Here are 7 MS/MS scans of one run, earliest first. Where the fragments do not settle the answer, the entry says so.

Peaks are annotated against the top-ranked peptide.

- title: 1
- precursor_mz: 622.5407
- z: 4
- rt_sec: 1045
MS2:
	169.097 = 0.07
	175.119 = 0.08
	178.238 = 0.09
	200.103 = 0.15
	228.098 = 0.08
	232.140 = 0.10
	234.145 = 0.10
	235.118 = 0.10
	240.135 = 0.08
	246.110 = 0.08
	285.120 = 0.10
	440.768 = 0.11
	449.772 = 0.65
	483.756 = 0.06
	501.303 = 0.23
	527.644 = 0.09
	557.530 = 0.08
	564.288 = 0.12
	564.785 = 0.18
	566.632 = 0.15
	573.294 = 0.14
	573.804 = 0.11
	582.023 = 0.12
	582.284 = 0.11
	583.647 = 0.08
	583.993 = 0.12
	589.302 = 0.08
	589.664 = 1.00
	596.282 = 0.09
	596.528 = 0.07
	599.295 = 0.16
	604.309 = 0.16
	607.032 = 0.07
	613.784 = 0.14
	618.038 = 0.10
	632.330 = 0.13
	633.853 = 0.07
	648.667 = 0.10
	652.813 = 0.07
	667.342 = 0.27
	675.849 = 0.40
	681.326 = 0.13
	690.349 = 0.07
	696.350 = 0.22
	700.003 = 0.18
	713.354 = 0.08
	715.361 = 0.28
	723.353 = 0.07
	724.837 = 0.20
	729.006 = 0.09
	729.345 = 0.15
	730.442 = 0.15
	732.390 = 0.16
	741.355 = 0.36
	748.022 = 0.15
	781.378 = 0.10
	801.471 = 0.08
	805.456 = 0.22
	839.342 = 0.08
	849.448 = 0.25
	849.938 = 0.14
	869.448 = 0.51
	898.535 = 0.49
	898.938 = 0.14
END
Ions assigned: y1 175.119, b3-H2O 228.098, y2 232.140, b3 246.110, b4-H2O 285.120, b20^3+ 582.284, y17^3+ 599.295, precursor-H2O^4+ 618.038, y13-H3PO4^2+ 632.330, y12^2+ 652.813, y14-H3PO4^2+ 675.849, y13^2+ 681.326, y21^3+ 700.003, y14^2+ 724.837, y22^3+ 729.006, y22^3+ M+1 729.345, y15-H3PO4^2+ 732.390, y23^3+ 748.022, y15^2+ 781.378, y17-H3PO4^2+ 849.448
Matches: {"SGTGSGGSTPHISGPGPGRPSS[+79.9663]KEGR": "50%", "SGTGSGGSTPHISGPGPGRPS[+79.9663]SKEGR": "40%"}
Measured neutral mass: 2486.134 Da

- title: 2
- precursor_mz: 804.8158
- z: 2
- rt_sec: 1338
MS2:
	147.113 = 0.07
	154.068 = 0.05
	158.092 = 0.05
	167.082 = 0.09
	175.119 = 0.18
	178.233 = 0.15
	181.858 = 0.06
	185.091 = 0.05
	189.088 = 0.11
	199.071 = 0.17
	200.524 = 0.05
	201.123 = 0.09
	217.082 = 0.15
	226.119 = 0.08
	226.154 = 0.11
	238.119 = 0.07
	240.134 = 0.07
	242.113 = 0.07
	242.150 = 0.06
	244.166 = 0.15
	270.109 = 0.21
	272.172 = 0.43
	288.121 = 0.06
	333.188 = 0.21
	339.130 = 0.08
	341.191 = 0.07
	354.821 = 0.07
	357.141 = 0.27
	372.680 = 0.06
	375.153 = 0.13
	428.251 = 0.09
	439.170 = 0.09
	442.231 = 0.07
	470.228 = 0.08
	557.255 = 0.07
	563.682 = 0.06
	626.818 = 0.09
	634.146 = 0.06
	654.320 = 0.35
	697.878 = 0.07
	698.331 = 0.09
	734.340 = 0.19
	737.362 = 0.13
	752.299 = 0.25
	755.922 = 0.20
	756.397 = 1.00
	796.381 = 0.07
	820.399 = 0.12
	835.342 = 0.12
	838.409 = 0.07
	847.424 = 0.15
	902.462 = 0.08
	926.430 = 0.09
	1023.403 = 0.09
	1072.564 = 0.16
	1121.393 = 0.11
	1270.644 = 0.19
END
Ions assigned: y1-NH3 158.092, y1 175.119, a2 189.088, b2-H2O 199.071, b2 217.082, b3-H2O 270.109, y2 272.172, b3 288.121, y3-H3PO4 341.191, b4-H2O 357.141, b4 375.153, y3 439.170, b5-H2O 470.228, b6-H2O 557.255, y6-H3PO4 654.320, y6 752.299, y7-H3PO4 835.342, b10-H2O 1023.403, y9 1121.393
Matches: {"DTASLSTT[+79.9663]PSES[+79.9663]PR": "70%", "DTASLS[+79.9663]TTPSES[+79.9663]PR": "25%"}
Measured neutral mass: 1607.617 Da

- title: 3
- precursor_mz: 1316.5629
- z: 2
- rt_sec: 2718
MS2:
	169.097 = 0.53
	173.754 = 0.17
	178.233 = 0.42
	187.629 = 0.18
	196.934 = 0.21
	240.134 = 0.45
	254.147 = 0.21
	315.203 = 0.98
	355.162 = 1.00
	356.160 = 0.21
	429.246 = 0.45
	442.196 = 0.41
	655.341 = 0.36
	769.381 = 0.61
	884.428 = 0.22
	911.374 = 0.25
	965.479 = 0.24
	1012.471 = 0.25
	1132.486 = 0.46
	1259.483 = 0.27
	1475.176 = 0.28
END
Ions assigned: internal PA 169.097, internal PAA 240.134, b3-H3PO4 254.147, y3 315.203, internal PAAD 355.162, y4 429.246, internal PAADS 442.196, y6 655.341, y8 769.381, y10 1012.471, y23-NH3^2+ 1132.486
Matches: {"S[+79.9663]ALPAADSPGNLEDSDQDGGPENPAK": "45%", "SALPAADS[+79.9663]PGNLEDSDQDGGPENPAK": "25%", "SALPAADSPGNLEDS[+79.9663]DQDGGPENPAK": "20%"}
Measured neutral mass: 2631.111 Da

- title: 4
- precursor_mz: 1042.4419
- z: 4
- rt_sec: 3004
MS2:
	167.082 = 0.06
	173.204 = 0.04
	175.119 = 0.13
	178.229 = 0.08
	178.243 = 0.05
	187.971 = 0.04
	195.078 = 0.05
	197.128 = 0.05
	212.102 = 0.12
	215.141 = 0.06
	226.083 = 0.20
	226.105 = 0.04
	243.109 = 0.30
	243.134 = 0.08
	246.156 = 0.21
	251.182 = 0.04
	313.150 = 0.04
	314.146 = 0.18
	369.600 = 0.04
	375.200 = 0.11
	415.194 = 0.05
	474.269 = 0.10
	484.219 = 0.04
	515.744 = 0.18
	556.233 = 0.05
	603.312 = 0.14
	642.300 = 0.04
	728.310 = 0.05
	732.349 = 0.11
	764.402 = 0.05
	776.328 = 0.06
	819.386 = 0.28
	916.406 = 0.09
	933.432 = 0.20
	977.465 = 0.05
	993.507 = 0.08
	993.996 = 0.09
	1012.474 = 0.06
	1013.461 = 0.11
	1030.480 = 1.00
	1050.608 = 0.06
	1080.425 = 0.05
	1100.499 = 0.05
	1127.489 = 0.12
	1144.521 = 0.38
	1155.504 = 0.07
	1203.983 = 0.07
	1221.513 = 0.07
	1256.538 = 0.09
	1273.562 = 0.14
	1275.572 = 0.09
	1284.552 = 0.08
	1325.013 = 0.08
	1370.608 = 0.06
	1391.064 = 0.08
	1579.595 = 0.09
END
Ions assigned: y1 175.119, internal TI-H2O 197.128, internal NP 212.102, internal TI 215.141, b2-NH3 226.083, b2 243.109, internal IE 243.134, y2 246.156, b3 314.146, y3 375.200, b4 415.194, y4 474.269, b5-H2O 484.219, y9^2+ 515.744, b6-NH3 556.233, y5 603.312, y6 732.349, y7 819.386, y8-NH3 916.406, y8 933.432, y9-H2O 1012.474, y9-NH3 1013.461, y9 1030.480, y10-NH3 1127.489, y10 1144.521, y11-NH3 1256.538, y11 1273.562, b25^2+ 1391.064
Matches: {"NQATSASSEKDNDDDQS[+79.9663]DKGTYTIELENPNSEEVEAR": "20%", "NQATSASS[+79.9663]EKDNDDDQSDKGTYTIELENPNSEEVEAR": "20%", "NQATSAS[+79.9663]SEKDNDDDQSDKGTYTIELENPNSEEVEAR": "15%", "NQATSASSEKDNDDDQSDKGTYT[+79.9663]IELENPNSEEVEAR": "10%"}
Measured neutral mass: 4165.738 Da

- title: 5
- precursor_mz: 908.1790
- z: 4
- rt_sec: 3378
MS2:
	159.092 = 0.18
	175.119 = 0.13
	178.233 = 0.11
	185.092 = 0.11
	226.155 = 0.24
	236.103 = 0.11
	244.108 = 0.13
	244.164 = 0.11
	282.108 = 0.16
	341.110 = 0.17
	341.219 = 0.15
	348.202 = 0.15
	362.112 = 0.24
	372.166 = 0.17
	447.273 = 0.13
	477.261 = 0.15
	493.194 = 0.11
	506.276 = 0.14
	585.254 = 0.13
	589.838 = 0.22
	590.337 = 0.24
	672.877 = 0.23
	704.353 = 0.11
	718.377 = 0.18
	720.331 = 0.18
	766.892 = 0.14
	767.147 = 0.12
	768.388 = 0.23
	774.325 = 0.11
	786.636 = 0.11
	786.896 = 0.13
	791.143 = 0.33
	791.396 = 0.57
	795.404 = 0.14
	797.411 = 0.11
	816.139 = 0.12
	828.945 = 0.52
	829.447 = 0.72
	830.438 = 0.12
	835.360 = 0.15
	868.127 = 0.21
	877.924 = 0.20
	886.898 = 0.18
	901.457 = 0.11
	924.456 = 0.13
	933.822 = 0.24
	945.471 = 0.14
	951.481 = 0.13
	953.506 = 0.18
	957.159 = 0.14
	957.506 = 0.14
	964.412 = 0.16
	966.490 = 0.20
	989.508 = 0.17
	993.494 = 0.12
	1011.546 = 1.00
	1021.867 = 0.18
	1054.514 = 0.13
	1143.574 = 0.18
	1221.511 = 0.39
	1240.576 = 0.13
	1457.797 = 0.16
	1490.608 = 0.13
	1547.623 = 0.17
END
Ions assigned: Imm-W 159.092, y1 175.119, b2 244.108, b3 372.166, y8^2+ 477.261, y10^2+ 589.838, y10^2+ M+1 590.337, y12-H3PO4^2+ 672.877, y15-H3PO4^2+ 828.945, y15-H3PO4^2+ M+1 829.447, y15^2+ 877.924, y8 953.506, y26^3+ 966.490, y28^3+ 1054.514
Matches: {"WGQPPS[+79.9663]PTPVPRPPDADPNTPS[+79.9663]PKPLEGRPER": "55%", "WGQPPSPT[+79.9663]PVPRPPDADPNTPS[+79.9663]PKPLEGRPER": "30%"}
Measured neutral mass: 3628.687 Da

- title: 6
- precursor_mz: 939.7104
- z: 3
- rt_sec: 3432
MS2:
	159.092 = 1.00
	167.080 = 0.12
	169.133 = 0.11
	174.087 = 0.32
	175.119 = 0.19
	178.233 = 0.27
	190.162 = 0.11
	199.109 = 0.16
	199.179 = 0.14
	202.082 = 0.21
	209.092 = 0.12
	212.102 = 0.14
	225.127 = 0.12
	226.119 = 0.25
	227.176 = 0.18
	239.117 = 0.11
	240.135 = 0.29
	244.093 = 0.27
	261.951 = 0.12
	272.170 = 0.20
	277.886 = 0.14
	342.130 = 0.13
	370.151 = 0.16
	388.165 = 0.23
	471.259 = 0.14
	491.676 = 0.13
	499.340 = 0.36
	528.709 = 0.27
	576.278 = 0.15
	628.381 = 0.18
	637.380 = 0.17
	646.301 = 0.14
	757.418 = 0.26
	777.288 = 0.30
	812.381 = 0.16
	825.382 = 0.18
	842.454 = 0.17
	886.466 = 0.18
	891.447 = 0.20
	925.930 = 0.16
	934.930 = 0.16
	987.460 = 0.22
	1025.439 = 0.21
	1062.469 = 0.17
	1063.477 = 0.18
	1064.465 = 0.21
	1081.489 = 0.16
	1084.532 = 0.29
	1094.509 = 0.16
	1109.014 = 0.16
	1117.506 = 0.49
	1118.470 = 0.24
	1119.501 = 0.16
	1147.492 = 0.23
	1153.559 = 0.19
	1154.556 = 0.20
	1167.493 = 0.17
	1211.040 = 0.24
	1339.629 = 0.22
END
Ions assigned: Imm-W 159.092, a2 174.087, b2 202.082, b3-H2O 370.151, b3 388.165, y4 499.340, y5 628.381, y6 757.418, y7 886.466, b10-H2O 1062.469, b10-H2O M+1 1063.477, y9-H3PO4 1084.532, b11 1167.493
Matches: {"NSWGGFSEKSSDWS[+79.9663]S[+79.9663]EEEEPVRK": "30%", "NSWGGFSEKSS[+79.9663]DWSS[+79.9663]EEEEPVRK": "15%", "NSWGGFSEKS[+79.9663]SDWSS[+79.9663]EEEEPVRK": "10%", "NSWGGFS[+79.9663]EKSSDWSS[+79.9663]EEEEPVRK": "10%"}
Measured neutral mass: 2816.109 Da

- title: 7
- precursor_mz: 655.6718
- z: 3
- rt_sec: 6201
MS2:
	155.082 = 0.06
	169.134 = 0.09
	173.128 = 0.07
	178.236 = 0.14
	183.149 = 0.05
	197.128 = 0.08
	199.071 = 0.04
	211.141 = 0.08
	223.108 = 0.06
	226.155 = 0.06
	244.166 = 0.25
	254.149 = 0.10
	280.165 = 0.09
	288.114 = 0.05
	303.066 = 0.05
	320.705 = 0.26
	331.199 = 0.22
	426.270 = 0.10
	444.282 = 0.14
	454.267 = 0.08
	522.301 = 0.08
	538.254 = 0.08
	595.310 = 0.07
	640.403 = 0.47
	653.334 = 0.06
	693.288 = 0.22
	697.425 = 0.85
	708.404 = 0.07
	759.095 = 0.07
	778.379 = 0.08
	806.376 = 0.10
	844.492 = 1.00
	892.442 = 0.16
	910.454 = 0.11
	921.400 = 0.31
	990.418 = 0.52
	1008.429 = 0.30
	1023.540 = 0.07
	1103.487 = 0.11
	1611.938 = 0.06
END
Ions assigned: internal GP 155.082, internal PV-CO 169.134, a2 183.149, internal PV 197.128, b2 211.141, y2-H2O 226.155, y2 244.166, internal GPV 254.149, b3-H3PO4 280.165, y6^2+ 320.705, y3 331.199, y4-H2O 426.270, y4 444.282, b6-H3PO4 595.310, y6 640.403, b6 693.288, y7 697.425, a7 778.379, b7 806.376, y8 844.492, b9-H3PO4 910.454, b8 921.400, b9-H2O 990.418, b9 1008.429, b10-H3PO4 1023.540
Matches: {"LPS[+79.9663]ISDLDSIFGPVLSPK": "65%", "LPSIS[+79.9663]DLDSIFGPVLSPK": "30%"}
Measured neutral mass: 1963.994 Da

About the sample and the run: The sample comes from Mus musculus. The sample: strain: C57; material: sensorimotor cortex homogenate; treatment: monomeric alpha-synuclein (control); time: 3 months post-injection; extract: phosphopeptide enrichment (PolyMAC). Peptides were generated by digestion with trypsin. How were the spectra acquired? On Orbitrap Fusion Lumos, using HCD.